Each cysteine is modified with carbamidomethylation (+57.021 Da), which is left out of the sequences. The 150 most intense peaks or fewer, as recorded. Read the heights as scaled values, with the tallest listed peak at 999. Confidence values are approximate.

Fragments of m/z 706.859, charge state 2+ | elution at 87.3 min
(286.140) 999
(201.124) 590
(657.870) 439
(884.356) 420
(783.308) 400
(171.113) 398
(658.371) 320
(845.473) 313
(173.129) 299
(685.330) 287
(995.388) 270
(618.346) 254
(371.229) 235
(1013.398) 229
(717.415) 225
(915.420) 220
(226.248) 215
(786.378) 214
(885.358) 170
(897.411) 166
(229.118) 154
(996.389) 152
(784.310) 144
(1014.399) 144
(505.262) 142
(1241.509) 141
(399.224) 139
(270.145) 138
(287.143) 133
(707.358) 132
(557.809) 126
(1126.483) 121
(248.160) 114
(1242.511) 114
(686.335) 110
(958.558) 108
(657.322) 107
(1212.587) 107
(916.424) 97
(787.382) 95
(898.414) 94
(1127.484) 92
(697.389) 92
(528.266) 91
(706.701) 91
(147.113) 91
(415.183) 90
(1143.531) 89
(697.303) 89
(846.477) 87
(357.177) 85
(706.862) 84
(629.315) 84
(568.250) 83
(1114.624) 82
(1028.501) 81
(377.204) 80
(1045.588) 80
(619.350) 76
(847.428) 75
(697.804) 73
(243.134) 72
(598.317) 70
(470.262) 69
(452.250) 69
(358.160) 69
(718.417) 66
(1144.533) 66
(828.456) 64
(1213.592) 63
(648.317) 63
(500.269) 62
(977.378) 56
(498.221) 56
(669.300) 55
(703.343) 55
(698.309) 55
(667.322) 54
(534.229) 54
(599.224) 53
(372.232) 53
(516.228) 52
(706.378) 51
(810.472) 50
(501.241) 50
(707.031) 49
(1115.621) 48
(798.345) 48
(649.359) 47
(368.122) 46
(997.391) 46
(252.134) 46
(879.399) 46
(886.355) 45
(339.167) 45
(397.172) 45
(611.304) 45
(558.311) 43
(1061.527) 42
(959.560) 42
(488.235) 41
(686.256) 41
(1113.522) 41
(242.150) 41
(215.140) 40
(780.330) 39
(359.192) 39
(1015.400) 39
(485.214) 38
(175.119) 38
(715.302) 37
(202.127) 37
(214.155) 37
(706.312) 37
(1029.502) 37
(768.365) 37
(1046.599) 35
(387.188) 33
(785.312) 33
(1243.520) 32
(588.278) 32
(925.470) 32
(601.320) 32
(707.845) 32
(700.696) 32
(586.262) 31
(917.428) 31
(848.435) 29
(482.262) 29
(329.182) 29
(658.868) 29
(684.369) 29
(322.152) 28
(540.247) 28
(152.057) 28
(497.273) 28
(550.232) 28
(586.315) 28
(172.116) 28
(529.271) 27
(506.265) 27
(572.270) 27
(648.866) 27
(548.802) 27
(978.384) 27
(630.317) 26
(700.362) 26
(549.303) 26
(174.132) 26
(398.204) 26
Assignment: SLS(ph)SLQVLQETK
How sure: 99%
Other candidates: none
Chemical formula: C57H102N15O24P; Explained intensity: 31%; Bond coverage: 10 of 11
Fragment ions:
m/z 201.124: b2
m/z 657.870: precursor-H3PO4++
m/z 658.371: precursor-H3PO4++ isotope
m/z 845.473: y7
m/z 173.129: a2
m/z 618.346: y5
m/z 717.415: y6
m/z 505.262: y4
m/z 270.145: b3-H3PO4
m/z 557.809: y10-H3PO4++
m/z 248.160: y2
m/z 958.558: y8
m/z 1212.587: y10
m/z 697.389: b7-H3PO4
m/z 147.113: y1
m/z 846.477: y7 isotope
m/z 357.177: b4-H3PO4
m/z 377.204: y3
m/z 1045.588: y9
m/z 619.350: y5 isotope
m/z 598.317: b6-H3PO4
m/z 470.262: b5-H3PO4
m/z 718.417: y6 isotope
m/z 1213.592: y10 isotope
m/z 810.472: b8-H3PO4
m/z 368.122: b3
m/z 558.311: y10-H3PO4++ isotope
m/z 959.560: y8 isotope
m/z 488.235: y4-NH3
m/z 359.192: y3-H2O
m/z 202.127: b2 isotope
m/z 1046.599: y9 isotope
m/z 601.320: y5-NH3
m/z 329.182: internal-SLQ
m/z 658.868: precursor-H3PO4++ 2nd isotope
m/z 550.232: b5-H2O
m/z 506.265: y4 isotope
m/z 174.132: a2 isotope

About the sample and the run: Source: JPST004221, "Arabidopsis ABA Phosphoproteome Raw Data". organism=Arabidopsis thaliana. The enzyme used for digestion was trypsin. Spectra were acquired by HCD fragmentation; the instrument was Q Exactive.